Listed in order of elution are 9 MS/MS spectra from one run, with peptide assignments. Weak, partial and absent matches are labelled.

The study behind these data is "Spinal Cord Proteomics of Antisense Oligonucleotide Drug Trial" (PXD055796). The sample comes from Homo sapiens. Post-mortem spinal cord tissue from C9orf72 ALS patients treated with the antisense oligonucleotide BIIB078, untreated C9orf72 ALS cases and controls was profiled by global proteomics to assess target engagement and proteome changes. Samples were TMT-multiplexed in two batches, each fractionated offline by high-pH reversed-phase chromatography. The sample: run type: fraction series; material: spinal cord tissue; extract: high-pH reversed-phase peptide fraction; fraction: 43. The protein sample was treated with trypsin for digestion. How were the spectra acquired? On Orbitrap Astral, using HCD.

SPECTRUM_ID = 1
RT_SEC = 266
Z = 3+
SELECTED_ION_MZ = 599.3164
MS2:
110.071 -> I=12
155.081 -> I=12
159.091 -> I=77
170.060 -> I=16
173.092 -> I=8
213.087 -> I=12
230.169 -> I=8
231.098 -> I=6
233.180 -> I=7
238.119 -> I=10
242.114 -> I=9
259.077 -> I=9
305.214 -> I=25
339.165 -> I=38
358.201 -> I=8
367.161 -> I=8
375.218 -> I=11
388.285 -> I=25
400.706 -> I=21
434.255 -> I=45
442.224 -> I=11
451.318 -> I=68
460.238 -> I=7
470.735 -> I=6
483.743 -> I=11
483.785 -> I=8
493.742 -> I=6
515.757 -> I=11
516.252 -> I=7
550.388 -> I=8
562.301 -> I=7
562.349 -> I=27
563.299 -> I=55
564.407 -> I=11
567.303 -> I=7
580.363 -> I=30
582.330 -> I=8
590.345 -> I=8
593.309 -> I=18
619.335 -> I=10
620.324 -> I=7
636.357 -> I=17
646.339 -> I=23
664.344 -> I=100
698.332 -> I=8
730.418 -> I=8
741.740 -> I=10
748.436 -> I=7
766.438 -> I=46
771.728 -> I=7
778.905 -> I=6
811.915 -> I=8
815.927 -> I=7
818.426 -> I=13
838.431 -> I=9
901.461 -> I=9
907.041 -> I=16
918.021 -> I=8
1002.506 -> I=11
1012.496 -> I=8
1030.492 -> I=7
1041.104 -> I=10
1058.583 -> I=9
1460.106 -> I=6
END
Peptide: [+304.2071]-EETPGTE[-18.0106]WEK[+304.2071], probability 55%; or [+304.2071]-EETPGT[-18.0106]EWEK[+304.2071], probability 35%
Protein's organism: Homo sapiens
Annotation (first sequence):
155.081: int. PG
159.091: imm. W
213.087: int. TE[-18.0106]
231.098: int. ET
305.214: tag ion
367.161: int. PGTE[-18.0106]
434.255: b1
451.318: y1
562.349: y2-H2O
563.299: b2
580.363: y2
593.309: parent-H2O^3
636.357: a3
646.339: b3-H2O
664.344: b3
748.436: y3-H2O
766.438: y3
818.426: b5
901.461: b6-H2O
1002.506: a7
1012.496: b7-H2O
1030.492: b7

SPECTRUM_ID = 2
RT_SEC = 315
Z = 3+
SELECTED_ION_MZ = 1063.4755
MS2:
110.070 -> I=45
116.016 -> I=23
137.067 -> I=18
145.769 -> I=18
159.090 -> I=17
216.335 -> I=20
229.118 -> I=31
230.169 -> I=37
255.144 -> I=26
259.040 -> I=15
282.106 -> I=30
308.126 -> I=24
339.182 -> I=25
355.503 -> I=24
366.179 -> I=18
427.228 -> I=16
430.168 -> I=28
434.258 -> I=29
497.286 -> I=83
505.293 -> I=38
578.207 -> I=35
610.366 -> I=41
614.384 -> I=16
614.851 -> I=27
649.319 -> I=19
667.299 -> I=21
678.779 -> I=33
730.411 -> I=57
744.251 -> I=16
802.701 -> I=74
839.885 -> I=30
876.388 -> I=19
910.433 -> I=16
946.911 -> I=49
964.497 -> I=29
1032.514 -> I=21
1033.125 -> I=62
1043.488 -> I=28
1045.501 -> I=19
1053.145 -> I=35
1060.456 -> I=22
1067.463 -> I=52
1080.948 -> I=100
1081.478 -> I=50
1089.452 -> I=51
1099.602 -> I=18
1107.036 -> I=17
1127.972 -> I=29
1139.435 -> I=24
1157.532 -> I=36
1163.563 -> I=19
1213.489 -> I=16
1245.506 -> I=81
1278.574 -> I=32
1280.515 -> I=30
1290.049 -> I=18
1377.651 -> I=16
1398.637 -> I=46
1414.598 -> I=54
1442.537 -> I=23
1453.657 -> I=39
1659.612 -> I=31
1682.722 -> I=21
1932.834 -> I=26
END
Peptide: [+304.2071]-EAPGAWDC[+57.0215]SVENGGC[+57.0215]EHAC[+57.0215]NAIPGAPR picked at isotope +2, probability 90%
Protein's organism: Homo sapiens
Annotation:
110.070: imm. H
159.090: imm. W
255.144: y2-NH3
434.258: b1
497.286: y5
505.293: b2
610.366: y6
730.411: b5
1080.948: b17^2
1163.563: y11
1278.574: b9
1280.515: b21-NH3^2
1377.651: b10

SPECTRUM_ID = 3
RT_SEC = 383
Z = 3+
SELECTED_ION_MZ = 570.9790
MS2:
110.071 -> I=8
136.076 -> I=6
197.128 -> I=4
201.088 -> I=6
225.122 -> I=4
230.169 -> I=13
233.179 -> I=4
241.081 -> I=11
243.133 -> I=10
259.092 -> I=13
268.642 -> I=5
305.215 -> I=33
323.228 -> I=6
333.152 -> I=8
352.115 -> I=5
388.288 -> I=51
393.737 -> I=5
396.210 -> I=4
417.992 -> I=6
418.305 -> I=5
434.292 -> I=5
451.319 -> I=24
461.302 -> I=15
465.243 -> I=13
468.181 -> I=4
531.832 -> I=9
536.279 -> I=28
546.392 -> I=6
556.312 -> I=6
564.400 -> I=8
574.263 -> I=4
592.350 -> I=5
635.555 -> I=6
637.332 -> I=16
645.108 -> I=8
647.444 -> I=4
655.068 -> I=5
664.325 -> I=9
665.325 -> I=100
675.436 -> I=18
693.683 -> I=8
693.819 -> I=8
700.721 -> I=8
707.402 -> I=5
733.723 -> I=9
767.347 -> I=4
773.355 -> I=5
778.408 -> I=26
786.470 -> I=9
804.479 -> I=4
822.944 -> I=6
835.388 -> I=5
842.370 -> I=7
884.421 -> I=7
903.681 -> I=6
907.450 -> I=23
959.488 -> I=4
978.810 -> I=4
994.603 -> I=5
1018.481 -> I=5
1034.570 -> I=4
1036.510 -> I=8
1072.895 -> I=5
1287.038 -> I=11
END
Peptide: [+304.2071]-C[+57.0215]AELEEE[-18.0106]LK[+304.2071], probability 55%; or [+304.2071]-C[+57.0215]AELEE[-18.0106]ELK[+304.2071], probability 30%
Protein's organism: Homo sapiens
Annotation (first sequence):
197.128: int. E[-18.0106]L-CO
201.088: int. AE
225.122: int. E[-18.0106]L
241.081: int. EE[-18.0106]
243.133: int. EL
259.092: int. EE
305.215: tag ion
393.737: y4-H2O^2
434.292: y1-NH3
451.319: y1
465.243: b1
536.279: b2
546.392: y2-H2O
564.400: y2
637.332: a3
665.325: b3
675.436: y3
778.408: b4
786.470: y4-H2O
804.479: y4
907.450: b5
1018.481: b6-H2O

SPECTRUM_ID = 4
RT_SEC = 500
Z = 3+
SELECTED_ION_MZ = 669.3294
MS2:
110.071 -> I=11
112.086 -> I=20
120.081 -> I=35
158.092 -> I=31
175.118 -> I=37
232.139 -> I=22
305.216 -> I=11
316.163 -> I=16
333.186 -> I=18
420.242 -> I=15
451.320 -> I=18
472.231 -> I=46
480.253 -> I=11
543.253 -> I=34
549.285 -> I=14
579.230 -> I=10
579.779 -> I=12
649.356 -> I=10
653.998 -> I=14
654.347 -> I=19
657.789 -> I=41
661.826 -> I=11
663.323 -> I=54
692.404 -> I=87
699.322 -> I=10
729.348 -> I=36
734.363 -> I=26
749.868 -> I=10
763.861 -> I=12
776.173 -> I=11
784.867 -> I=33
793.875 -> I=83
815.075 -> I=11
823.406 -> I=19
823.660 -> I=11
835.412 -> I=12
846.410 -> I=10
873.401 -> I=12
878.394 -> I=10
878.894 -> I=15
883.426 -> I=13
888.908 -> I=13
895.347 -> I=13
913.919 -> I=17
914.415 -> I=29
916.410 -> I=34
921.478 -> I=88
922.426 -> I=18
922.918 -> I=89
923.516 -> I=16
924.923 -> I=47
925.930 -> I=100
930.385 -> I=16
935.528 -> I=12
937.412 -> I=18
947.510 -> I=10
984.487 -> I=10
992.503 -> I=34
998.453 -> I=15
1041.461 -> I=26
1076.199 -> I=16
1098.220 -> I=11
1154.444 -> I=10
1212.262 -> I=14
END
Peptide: unassigned

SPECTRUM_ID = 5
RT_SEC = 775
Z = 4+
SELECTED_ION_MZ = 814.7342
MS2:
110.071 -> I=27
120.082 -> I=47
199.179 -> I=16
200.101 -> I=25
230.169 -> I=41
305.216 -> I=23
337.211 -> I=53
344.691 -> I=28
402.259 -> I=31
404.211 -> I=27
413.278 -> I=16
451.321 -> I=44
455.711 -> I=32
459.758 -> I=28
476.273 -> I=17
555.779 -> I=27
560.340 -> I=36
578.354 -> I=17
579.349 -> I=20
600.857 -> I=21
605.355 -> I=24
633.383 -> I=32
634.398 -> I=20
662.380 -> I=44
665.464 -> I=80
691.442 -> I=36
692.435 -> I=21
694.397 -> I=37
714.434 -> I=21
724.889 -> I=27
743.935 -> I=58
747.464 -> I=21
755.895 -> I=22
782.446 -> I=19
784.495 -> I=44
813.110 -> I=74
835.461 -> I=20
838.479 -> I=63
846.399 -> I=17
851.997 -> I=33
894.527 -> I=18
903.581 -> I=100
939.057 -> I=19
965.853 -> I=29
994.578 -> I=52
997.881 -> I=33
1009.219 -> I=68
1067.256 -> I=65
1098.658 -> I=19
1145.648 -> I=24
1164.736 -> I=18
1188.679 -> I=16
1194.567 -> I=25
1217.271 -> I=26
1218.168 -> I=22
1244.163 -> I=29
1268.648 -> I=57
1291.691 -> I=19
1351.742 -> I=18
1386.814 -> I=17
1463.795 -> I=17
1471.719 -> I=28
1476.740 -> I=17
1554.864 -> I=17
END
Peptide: [+304.2071]-SVSLIVFLTDGK[+304.2071]PTVGETHTLK[+304.2071] picked at isotope +1, probability 55%
Annotation:
110.071: imm. H
120.082: imm. F
305.216: tag ion
413.278: int. VSLI
451.321: y1
560.340: b3-H2O
578.354: b3
665.464: y3
691.442: b4
784.495: y4-H2O
903.581: b6
1188.679: y8
1386.814: y10

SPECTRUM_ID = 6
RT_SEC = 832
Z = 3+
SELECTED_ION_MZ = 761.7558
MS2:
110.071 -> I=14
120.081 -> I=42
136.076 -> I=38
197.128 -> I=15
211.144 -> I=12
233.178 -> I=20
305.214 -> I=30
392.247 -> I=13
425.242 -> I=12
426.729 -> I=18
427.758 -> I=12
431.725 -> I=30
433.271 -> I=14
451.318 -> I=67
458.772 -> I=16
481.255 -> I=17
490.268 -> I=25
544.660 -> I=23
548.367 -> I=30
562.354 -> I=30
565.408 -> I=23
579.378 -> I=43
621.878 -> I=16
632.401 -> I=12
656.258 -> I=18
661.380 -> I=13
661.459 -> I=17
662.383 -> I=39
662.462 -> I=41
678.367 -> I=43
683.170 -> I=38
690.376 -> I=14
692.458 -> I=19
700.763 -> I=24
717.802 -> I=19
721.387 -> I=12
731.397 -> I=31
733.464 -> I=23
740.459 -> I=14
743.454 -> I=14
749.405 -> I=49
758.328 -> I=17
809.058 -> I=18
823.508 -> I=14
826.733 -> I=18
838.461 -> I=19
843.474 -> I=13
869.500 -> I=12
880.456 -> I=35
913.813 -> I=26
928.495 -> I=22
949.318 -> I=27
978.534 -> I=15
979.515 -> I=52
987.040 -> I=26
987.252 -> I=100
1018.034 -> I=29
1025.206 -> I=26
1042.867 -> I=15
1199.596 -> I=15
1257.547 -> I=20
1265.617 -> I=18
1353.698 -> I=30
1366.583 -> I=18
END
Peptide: [+304.2071]-QASGTMVYGLFMLQK[+304.2071] picked at isotope +1, probability 99%
Protein's organism: Homo sapiens
Annotation:
120.081: imm. F
136.076: imm. Y
305.214: tag ion
433.271: b1
451.318: y1
562.354: y2-NH3
579.378: y2
692.458: y3
731.397: b5-H2O
749.405: b5
823.508: y4
880.456: b6
979.515: b7
1199.596: b9

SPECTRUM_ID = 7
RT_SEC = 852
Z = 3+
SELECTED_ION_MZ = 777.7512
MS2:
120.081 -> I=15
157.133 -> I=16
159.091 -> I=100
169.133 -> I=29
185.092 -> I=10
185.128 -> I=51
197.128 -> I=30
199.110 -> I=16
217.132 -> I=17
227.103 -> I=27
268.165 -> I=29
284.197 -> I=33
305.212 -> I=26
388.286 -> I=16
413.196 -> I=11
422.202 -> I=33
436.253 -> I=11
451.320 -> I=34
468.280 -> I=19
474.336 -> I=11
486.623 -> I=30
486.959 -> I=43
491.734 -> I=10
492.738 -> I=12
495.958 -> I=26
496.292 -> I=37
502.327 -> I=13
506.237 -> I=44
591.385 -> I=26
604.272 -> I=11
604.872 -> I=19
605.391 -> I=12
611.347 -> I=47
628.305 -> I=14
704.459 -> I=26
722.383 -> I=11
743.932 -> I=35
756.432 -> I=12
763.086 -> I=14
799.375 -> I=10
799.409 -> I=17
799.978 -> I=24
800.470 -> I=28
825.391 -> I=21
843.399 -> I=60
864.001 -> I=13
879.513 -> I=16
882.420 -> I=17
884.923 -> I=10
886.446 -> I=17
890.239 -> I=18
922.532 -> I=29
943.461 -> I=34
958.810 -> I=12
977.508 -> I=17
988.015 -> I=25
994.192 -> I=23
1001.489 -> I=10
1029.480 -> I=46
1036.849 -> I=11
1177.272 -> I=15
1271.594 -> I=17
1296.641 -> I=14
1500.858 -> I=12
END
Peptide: [+304.2071]-YC[+57.0215]NTWPVAISMLAS[-18.0106]K[+304.2071], probability 90%
Protein's organism: Homo sapiens
Annotation:
159.091: imm. W
268.165: int. PVA
284.197: int. VAI
305.212: tag ion
451.320: y1
468.280: b1
502.327: y2-H2O
591.385: y3
628.305: b2
704.459: y4
825.391: b4-H2O
843.399: b4
922.532: y6
1001.489: a5
1029.480: b5
1296.641: b8

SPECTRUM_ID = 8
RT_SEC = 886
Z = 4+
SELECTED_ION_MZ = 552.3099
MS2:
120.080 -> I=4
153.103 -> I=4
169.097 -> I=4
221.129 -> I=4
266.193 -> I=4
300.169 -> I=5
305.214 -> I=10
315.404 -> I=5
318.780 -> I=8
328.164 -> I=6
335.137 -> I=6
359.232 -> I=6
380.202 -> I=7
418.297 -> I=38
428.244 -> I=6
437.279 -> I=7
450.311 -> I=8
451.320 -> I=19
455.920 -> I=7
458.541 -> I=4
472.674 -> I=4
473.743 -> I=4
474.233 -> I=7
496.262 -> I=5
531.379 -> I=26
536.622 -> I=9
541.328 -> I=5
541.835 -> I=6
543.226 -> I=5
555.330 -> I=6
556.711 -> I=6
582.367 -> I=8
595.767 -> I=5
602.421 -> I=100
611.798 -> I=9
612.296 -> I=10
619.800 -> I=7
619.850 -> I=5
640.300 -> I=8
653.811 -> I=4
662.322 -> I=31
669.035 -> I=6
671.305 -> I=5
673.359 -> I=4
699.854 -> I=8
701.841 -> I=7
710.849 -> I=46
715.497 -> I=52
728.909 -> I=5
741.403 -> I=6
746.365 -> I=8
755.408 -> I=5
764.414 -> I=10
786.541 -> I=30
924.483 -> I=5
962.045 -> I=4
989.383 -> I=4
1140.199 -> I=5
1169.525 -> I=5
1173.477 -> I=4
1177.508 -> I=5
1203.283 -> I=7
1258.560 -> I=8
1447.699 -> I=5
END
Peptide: [+304.2071]-ILALAPTFEMNPMK[+304.2071] with a sodium ion in place of a proton (+21.982 Da); the site is not settled, probability 90%
Protein's organism: Homo sapiens
Annotation:
120.080: imm. F
169.097: int. AP
305.214: tag ion
418.297: b1
451.320: y1
531.379: b2
582.367: y2
602.421: b3
611.798: y7^2
612.296: y7^2 iso1
653.811: y8-NH3^2
662.322: y8^2
701.841: y9-H2O^2
710.849: y9^2
715.497: b4
746.365: y10^2
786.541: b5
924.483: y5

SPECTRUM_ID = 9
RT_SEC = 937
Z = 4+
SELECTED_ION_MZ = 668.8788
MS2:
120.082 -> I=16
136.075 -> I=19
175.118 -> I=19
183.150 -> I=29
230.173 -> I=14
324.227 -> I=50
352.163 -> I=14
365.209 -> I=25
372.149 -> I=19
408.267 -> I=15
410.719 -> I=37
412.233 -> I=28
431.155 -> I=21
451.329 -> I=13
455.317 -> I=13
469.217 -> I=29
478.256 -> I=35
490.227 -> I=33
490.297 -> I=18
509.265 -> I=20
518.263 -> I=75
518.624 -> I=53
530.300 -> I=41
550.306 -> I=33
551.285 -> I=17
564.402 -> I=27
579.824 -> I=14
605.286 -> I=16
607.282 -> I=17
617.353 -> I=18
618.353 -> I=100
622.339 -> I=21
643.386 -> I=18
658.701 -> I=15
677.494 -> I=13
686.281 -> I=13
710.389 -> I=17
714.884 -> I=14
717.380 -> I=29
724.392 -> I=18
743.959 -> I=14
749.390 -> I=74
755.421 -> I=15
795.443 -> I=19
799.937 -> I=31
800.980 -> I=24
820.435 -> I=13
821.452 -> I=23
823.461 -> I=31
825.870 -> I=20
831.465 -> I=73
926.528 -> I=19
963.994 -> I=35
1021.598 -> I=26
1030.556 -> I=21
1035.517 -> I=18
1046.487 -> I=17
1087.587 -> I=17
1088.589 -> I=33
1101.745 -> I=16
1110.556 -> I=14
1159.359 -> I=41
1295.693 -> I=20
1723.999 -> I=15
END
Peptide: [+304.2071]-NAQMAQSPILLLGGAASTLLQNR picked at isotope +1, probability 99%
Protein's organism: Homo sapiens
Annotation:
175.118: y1
324.227: int. PIL
490.297: b2
530.300: y4
618.353: b3
643.386: y5
749.390: b4
820.435: b5
831.465: y7
926.528: y18^2
1030.556: y10
1035.517: b7
1087.587: y11
1088.589: y11 iso1
1723.999: y17